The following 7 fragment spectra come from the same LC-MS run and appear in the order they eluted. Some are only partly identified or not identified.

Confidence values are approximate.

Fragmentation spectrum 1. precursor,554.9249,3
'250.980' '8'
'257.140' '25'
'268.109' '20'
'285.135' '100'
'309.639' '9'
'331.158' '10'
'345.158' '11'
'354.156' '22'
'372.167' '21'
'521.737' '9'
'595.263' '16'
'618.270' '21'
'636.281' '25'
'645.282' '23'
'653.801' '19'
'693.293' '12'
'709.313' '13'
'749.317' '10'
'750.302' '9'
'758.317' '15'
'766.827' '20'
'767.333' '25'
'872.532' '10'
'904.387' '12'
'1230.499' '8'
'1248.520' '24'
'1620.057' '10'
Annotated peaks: none made
Candidate: not identified

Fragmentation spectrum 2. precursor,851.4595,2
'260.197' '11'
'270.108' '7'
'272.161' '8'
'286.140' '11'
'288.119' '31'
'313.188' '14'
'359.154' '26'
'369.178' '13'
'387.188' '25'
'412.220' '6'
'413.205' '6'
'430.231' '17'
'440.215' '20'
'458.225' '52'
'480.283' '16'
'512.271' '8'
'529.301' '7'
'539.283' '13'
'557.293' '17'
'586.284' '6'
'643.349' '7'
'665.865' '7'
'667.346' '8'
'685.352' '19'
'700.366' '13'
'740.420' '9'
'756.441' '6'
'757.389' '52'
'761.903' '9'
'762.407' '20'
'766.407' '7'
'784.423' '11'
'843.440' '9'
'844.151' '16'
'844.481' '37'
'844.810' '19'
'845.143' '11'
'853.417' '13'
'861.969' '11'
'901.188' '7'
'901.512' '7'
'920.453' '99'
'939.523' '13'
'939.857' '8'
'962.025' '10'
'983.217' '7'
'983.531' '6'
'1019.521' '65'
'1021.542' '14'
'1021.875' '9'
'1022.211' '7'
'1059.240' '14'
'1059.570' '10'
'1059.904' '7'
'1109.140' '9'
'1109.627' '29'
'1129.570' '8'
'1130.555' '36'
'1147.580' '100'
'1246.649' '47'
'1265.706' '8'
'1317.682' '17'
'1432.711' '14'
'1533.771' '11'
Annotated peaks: none made
Candidate: unassigned

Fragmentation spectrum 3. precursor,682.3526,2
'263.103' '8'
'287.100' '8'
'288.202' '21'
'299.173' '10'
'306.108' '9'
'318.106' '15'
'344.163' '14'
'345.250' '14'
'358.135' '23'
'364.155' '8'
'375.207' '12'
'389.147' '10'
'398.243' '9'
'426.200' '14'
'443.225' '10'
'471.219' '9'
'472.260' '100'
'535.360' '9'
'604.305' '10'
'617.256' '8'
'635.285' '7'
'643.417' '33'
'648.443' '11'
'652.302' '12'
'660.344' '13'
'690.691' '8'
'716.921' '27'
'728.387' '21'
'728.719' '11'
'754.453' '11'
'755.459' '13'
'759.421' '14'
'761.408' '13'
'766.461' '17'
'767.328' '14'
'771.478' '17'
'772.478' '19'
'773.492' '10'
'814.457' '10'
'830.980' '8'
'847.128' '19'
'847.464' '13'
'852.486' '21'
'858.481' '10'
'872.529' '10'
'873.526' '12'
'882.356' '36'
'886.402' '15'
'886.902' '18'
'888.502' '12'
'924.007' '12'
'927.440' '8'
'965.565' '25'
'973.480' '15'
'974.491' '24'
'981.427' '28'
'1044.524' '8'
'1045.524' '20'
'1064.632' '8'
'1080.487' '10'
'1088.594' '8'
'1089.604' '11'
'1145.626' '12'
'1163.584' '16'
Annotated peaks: none made
Candidate: no confident match
A peptide near this m/z would explain some peaks: AGNDLYATFDTTQGQIVVK, 3+, precursor 681.01. Ions: 345.250 y3, 358.135 b4, 471.219 b5, 643.417 y6, 771.478 y7, 1088.594 y10

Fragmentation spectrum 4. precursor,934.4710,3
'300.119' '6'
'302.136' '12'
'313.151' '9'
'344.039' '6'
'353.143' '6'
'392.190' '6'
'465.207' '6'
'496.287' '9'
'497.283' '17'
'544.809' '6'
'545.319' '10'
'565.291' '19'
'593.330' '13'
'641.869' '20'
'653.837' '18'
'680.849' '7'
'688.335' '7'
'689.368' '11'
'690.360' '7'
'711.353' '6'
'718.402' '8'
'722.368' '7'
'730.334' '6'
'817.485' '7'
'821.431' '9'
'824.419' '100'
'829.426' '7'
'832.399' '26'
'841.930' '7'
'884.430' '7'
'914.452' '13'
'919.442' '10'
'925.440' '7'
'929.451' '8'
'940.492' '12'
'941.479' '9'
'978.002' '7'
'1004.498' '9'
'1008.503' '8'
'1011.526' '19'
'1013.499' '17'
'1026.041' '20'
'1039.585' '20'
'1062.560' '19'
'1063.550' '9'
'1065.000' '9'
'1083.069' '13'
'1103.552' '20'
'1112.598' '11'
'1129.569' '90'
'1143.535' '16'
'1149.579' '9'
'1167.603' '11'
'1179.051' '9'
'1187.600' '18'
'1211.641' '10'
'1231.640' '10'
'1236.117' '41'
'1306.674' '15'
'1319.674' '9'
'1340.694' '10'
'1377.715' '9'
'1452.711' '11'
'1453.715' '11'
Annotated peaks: none made
Candidate: unassigned

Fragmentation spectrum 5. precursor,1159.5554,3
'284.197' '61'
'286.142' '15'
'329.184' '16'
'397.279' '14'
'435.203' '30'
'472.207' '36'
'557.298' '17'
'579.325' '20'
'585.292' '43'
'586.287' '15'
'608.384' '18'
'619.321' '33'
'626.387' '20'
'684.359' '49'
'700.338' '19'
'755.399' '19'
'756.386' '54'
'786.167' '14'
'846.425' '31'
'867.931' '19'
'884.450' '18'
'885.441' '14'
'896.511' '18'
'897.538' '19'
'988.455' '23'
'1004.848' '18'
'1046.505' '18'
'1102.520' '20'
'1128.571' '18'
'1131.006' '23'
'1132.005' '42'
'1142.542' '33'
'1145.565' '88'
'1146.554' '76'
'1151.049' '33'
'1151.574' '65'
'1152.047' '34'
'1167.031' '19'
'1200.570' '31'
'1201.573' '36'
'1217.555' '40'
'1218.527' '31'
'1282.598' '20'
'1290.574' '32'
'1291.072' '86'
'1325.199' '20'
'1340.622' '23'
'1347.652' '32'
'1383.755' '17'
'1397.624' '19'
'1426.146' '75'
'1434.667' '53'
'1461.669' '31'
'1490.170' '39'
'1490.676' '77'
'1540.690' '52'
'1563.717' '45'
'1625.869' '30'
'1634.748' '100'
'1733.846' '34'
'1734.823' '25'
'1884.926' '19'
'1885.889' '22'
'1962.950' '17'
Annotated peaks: none made
Candidate: no confident match
A peptide near this m/z would explain some peaks: AVLLTGAGNVFTAGNDIGDFMEHPPAGEDSAVFR, 3+, precursor 1159.22. Ions: 284.197 b3, 397.279 b4, 579.325 y5, 626.387 b7, 1145.565 y11

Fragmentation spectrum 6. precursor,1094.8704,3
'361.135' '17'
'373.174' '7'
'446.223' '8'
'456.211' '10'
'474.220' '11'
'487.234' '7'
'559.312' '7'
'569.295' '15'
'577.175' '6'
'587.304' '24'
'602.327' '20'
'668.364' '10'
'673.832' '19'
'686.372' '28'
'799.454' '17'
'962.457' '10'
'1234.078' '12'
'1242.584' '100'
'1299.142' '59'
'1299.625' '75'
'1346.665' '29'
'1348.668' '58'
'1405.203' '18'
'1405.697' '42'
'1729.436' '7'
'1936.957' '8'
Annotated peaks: none made
Candidate: not identified

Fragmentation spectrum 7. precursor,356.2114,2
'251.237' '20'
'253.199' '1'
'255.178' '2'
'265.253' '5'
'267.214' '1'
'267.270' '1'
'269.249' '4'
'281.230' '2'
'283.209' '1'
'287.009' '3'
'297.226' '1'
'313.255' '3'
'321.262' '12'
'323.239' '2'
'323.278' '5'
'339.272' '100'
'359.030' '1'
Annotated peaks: none made
Candidate: unidentified

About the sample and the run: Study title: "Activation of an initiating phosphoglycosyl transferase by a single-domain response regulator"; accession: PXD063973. Sample from Myxococcus xanthus DK 1622. Experimental condition: strain: DK1622 background; material: cells. The peptides result from digestion with trypsin. Mass spectrometer Orbitrap Exploris 480, fragmentation HCD.